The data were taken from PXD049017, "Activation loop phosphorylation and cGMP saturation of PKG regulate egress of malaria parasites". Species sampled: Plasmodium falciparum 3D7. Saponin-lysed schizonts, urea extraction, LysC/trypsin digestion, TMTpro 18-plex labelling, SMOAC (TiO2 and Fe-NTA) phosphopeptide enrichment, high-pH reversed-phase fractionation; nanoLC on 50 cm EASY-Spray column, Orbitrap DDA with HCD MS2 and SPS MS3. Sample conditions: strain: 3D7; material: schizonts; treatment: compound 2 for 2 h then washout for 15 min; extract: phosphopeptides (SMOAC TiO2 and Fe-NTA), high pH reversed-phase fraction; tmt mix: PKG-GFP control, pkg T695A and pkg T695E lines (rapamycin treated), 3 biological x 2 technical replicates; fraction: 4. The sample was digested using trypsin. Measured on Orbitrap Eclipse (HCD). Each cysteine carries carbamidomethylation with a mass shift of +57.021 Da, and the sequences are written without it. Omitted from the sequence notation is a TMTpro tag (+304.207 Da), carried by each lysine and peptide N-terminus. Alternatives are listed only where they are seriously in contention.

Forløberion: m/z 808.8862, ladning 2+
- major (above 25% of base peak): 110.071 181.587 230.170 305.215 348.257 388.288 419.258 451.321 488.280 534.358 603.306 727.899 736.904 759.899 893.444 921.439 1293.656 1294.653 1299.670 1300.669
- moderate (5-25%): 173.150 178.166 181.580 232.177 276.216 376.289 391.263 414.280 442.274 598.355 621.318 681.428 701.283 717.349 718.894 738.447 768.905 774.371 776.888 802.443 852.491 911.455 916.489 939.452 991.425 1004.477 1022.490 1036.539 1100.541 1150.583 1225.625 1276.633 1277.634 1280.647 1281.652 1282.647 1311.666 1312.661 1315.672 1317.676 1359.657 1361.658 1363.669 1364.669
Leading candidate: NS(ph)DNGFM(ox)K (confidence 0.99)
Calculated mass: 1615.7563 Da | Measured neutral mass: 1615.758 Da | Residues whose order the peaks leave open: S2-D3, G5-F6
What each peak is:
* 451.321 = y1 +K
* 598.355 = y2 +M(ox)
* 802.443 = y4 +GF
* 916.489 = y5 +N
* 419.258 = b1 +N
* 701.283 = b3 +S(ph)D
* 534.358 = y2-CH4SO
* 681.428 = y3-CH4SO
* 738.447 = y4-CH4SO
* 852.491 = y5-CH4SO
* 1100.541 = y7-H3PO4
* 488.280 = b2-H3PO4
* 603.306 = b3-H3PO4
* 717.349 = b4-H3PO4
* 774.371 = b5-H3PO4
* 921.439 = b6-H3PO4
* 391.263 = a1
* 759.899 = p-H3PO4++
* 776.888 = p-CH4SO++
* 305.215 = cleaved tag